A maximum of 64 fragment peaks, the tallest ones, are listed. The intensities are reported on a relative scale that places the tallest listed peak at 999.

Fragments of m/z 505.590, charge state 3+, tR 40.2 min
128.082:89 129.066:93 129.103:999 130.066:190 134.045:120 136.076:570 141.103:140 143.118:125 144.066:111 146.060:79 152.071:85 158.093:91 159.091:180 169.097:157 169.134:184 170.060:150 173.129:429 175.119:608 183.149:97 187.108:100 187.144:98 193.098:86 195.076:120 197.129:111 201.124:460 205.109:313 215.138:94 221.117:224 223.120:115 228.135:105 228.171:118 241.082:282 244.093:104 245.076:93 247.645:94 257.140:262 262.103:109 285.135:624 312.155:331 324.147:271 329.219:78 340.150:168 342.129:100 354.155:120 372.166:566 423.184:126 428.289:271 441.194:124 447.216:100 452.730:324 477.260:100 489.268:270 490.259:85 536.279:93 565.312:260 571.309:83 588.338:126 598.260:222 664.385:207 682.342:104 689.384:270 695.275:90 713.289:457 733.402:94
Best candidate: HFSPEDLTVKVQD, probability 0.99
Mods: none
Chemical formula: C67H103N17O23
Monoisotopic mass: 1513.7413 Da
Share of listed intensity explained: 30%
Bonds covered: 9 of 12
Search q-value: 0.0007
Source protein: Alpha-crystallin A chain (CRYAA, P02489)
Protein's organism: Homo sapiens
Specificity: one end was not made by the enzyme
Peak assignments:
128.082 89 none
129.066 93 none
129.103 999 none
130.066 190 none
134.045 120 y1
136.076 570 none
141.103 140 none
143.118 125 none
144.066 111 none
146.060 79 none
152.071 85 none
158.093 91 none
159.091 180 none
169.097 157 none
169.134 184 none
170.060 150 none
173.129 429 none
175.119 608 none
183.149 97 none
187.108 100 none
187.144 98 none
193.098 86 none
195.076 120 none
197.129 111 none
201.124 460 none
205.109 313 none
215.138 94 none
221.117 224 none
223.120 115 none
228.135 105 none
228.171 118 none
241.082 282 none
244.093 104 y2-H2O
245.076 93 y2-NH3
247.645 94 none
257.140 262 a2
262.103 109 y2
285.135 624 b2
312.155 331 none
324.147 271 none
329.219 78 int(TVK)
340.150 168 none
342.129 100 int(PED)
354.155 120 b3-H2O
372.166 566 b3
423.184 126 none
428.289 271 int(TVKV)
441.194 124 none
447.216 100 none
452.730 324 none
477.260 100 none
489.268 270 y4
490.259 85 none
536.279 93 none
565.312 260 none
571.309 83 y5-NH3
588.338 126 y5
598.260 222 b5
664.385 207 none
682.342 104 none
689.384 270 y6
695.275 90 b6-H2O
713.289 457 b6
733.402 94 none

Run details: The origin of the sample is Homo sapiens. Sample details: material: lens fiber cells; extract: urea-insoluble fraction; lens region: outer nucleus. Peptides were produced with trypsin as the protease. Mass spectrometer: Q Exactive. Fragmentation method: HCD.